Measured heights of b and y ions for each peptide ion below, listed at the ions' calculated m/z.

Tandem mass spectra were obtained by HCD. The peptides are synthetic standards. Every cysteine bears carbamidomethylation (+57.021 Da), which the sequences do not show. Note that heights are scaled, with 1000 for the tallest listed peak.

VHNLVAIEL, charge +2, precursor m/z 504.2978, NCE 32
132.102 = 558 (y1), 237.135 = 171 (b2), 317.687 = 39 (b6++), 351.178 = 258 (b3), 374.229 = 36 (y3), 374.229 = 36 (b7++)
464.262 = 429 (b4), 563.330 = 362 (b5), 634.367 = 1000 (b6), 747.451 = 378 (b7), 876.494 = 82 (b8)

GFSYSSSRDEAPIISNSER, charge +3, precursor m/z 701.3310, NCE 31
175.119 = 113 (y1), 205.097 = 218 (b2), 292.129 = 196 (b3), 353.180 = 48 (y6++), 455.193 = 52 (b4), 458.248 = 503 (y8++)
505.237 = 145 (y4), 592.269 = 707 (y5), 642.778 = 145 (b12++), 705.353 = 879 (y6), 737.368 = 142 (y13++), 780.884 = 245 (y14++)
818.437 = 275 (y7), 824.400 = 819 (y15++), 905.932 = 483 (y16++), 915.489 = 569 (y8), 949.448 = 1000 (y17++), 1116.459 = 190 (b10)
1187.496 = 507 (b11)

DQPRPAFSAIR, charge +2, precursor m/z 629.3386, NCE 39
175.119 = 661 (y1), 244.093 = 197 (b2), 288.203 = 41 (y2), 359.240 = 38 (y3), 381.219 = 76 (y7++), 446.272 = 71 (y4)
450.222 = 13 (b8++), 459.269 = 50 (y8++), 497.247 = 91 (b4), 507.796 = 267 (y9++), 571.825 = 834 (y10++), 593.341 = 88 (y5)
664.378 = 110 (y6), 665.337 = 33 (b6), 761.430 = 1000 (y7), 812.405 = 59 (b7), 899.437 = 94 (b8), 970.474 = 240 (b9)
1083.558 = 40 (b10)

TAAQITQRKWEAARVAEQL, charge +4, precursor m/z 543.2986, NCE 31
132.102 = 561 (y1), 173.092 = 628 (b2), 244.129 = 103 (b3), 260.160 = 45 (y2), 372.188 = 99 (b4), 395.556 = 19 (b10+++)
485.272 = 66 (b5), 570.985 = 38 (b15+++), 586.320 = 120 (b6), 592.830 = 46 (b10++), 594.664 = 142 (b16+++), 600.336 = 38 (y15+++)
637.678 = 1000 (b17+++), 643.022 = 48 (y16+++), 657.352 = 37 (b11++), 666.701 = 349 (y17+++), 680.364 = 625 (b18+++), 690.380 = 137 (y18+++)
714.378 = 73 (b7), 728.389 = 39 (b13++), 843.458 = 123 (y14++), 870.479 = 174 (b8), 891.492 = 149 (b16++), 900.000 = 140 (y15++)
956.013 = 124 (b17++)

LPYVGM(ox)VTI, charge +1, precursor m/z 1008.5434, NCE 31
211.144 = 468 (b2), 233.150 = 72 (y2), 374.207 = 1000 (b3), 473.276 = 567 (b4), 479.253 = 49 (y4), 530.297 = 253 (b5)
536.275 = 66 (y5), 677.333 = 728 (b6), 776.401 = 584 (b7), 798.407 = 36 (y7), 877.449 = 207 (b8), 895.459 = 374 (y8)

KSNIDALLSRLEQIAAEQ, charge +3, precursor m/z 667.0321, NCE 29
147.076 = 1000 (y1), 216.134 = 10 (b2), 276.119 = 172 (y2), 347.156 = 88 (y3), 418.193 = 71 (y4), 428.250 = 8 (b8++)
443.261 = 21 (b4), 531.277 = 18 (y5), 549.817 = 35 (b10++), 558.288 = 60 (b5), 606.359 = 22 (b11++), 629.325 = 44 (b6)
659.336 = 7 (y6), 670.880 = 160 (b12++), 721.404 = 20 (y13++), 734.910 = 639 (b13++), 742.409 = 47 (b7), 791.452 = 671 (b14++)
826.970 = 885 (b15++), 835.460 = 8 (y15++), 855.493 = 30 (b8), 862.489 = 895 (b16++), 927.010 = 746 (b17++), 1211.711 = 10 (b11)
1340.753 = 22 (b12)

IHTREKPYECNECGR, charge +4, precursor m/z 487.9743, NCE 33
175.119 = 128 (y1), 196.589 = 33 (y3++), 232.140 = 487 (y2), 251.150 = 395 (b2), 352.198 = 22 (b3), 383.222 = 23 (b6++)
385.537 = 45 (b9+++), 392.171 = 1000 (y3), 398.147 = 27 (y6++), 513.280 = 60 (b8++), 521.214 = 379 (y4), 566.916 = 68 (y13+++)
577.801 = 175 (b9++), 592.259 = 65 (b14+++), 612.602 = 160 (y14+++), 635.257 = 215 (y5), 657.817 = 109 (b10++), 714.838 = 167 (b11++)
765.437 = 99 (b6), 795.287 = 80 (y6), 924.330 = 29 (y7)

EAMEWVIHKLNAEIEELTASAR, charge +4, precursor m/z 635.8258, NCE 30
175.119 = 55 (y1), 201.087 = 93 (b2), 246.156 = 43 (y2), 253.140 = 67 (y5++), 309.682 = 24 (y6++), 332.127 = 37 (b3)
333.188 = 312 (y3), 404.225 = 547 (y4), 451.232 = 8 (b11+++), 461.170 = 39 (b4), 505.273 = 1000 (y5), 618.357 = 235 (y6)
647.249 = 34 (b5), 676.345 = 30 (b11++), 711.864 = 11 (b12++), 746.318 = 47 (b6), 747.400 = 162 (y7), 776.385 = 57 (b13++)
832.927 = 54 (b14++), 859.402 = 27 (b7), 876.442 = 85 (y8), 897.448 = 121 (b15++), 961.969 = 220 (b16++), 989.526 = 10 (y9)
1018.512 = 9 (b17++)

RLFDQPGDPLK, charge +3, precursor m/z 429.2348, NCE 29
147.113 = 1000 (y1), 260.197 = 235 (y2), 270.192 = 273 (b2), 313.679 = 173 (y6++), 357.250 = 398 (y3), 417.261 = 200 (b3)
529.298 = 304 (y5), 532.288 = 635 (b4), 626.351 = 647 (y6), 660.346 = 289 (b5)

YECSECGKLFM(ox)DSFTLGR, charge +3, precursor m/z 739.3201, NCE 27
175.119 = 171 (y1), 293.113 = 296 (b2), 446.272 = 91 (y4), 453.144 = 187 (b3), 593.341 = 152 (y5), 680.373 = 161 (y6)
694.356 = 88 (y12++), 774.371 = 338 (y13++), 795.400 = 104 (y7), 838.892 = 210 (y14++), 882.408 = 579 (y15++), 942.435 = 168 (y8)
962.424 = 1000 (y16++), 1026.945 = 139 (y17++), 1202.587 = 73 (y10), 1387.704 = 70 (y12)

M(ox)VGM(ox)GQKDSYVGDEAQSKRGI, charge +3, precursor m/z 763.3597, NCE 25
247.111 = 270 (b2), 380.227 = 289 (y7++), 444.749 = 345 (y8++), 451.168 = 152 (b4), 473.319 = 115 (y4), 502.262 = 124 (y9++)
530.773 = 374 (y10++), 560.352 = 238 (y5), 565.236 = 162 (b10++), 580.307 = 383 (y11++), 661.839 = 128 (y12++), 688.410 = 272 (y6)
705.355 = 186 (y13++), 759.447 = 358 (y7), 765.316 = 139 (b14++), 800.835 = 122 (b15++), 826.916 = 152 (y15++), 919.456 = 434 (y17++)
966.402 = 126 (b9), 992.973 = 199 (y18++), 1003.517 = 128 (y9), 1021.484 = 1000 (y19++), 1060.538 = 876 (y10), 1129.465 = 128 (b10)
1159.607 = 244 (y11), 1400.582 = 144 (b13)

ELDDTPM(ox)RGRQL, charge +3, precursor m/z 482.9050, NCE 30
132.102 = 29 (y1), 243.134 = 32 (b2), 315.196 = 26 (y5++), 388.713 = 37 (y6++), 437.240 = 552 (y7++), 473.283 = 41 (y4)
487.764 = 500 (y8++), 545.277 = 383 (y9++), 594.277 = 153 (b10++), 602.791 = 1000 (y10++), 659.333 = 73 (y11++)

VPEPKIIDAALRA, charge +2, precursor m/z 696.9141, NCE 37
197.128 = 365 (b2), 246.156 = 45 (y2), 326.171 = 191 (b3), 359.240 = 33 (y3), 423.224 = 22 (b4), 430.277 = 151 (y4)
485.806 = 206 (y9++), 501.314 = 807 (y5), 534.332 = 801 (y10++), 551.319 = 33 (b5), 598.854 = 15 (y11++), 616.341 = 447 (y6)
647.380 = 237 (y12++), 652.390 = 10 (b12++), 664.403 = 27 (b6), 729.425 = 880 (y7), 777.487 = 9 (b7), 842.509 = 914 (y8)
892.514 = 18 (b8), 963.551 = 7 (b9), 970.604 = 235 (y9), 1034.588 = 12 (b10), 1067.657 = 1000 (y10), 1196.700 = 256 (y11)
1293.753 = 72 (y12)